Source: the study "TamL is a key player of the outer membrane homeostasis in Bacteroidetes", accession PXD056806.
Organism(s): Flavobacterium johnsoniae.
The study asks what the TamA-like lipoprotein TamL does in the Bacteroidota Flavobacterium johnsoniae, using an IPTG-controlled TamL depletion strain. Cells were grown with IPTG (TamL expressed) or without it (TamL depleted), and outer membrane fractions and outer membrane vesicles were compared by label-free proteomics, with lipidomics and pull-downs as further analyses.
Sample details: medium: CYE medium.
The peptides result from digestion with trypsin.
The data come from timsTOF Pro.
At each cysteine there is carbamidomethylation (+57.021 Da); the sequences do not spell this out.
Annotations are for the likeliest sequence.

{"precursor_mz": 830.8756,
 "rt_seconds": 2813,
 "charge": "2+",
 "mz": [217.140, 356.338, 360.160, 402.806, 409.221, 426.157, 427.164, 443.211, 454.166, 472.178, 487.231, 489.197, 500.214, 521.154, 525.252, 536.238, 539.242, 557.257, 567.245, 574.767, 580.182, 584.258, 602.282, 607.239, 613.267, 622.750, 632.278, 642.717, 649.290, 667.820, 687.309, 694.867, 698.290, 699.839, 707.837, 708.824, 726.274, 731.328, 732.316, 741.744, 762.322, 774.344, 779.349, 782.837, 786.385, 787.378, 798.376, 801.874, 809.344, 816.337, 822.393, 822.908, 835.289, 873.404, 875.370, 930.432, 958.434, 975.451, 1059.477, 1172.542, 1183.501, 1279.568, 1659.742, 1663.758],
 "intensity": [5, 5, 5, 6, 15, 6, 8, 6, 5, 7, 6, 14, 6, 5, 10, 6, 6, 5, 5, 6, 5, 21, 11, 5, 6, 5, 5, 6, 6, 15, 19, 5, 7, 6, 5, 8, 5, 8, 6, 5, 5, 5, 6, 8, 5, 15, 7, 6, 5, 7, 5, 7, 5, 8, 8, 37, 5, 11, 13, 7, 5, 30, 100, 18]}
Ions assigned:
ion	m/z
y(8)	930.432
b(6)-H2O	584.258
y(5)	687.309
y(3)	409.221
b(5)	489.197
y(9)	1059.477
b(6)	602.282
y(7)	873.404
b(9)	875.370
b(7)	731.328
y(10)	1172.542
y(6)	786.385
ID: SGTNEIEGSVYN[+0.9840]SFR (0.98)
Precursor error: -0.6 ppm | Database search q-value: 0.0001 | Protein match: TonB-dependent transporter Oar-like beta-barrel domain-containing protein (Fjoh_3841, A5FD66) | Protein positions: 239-253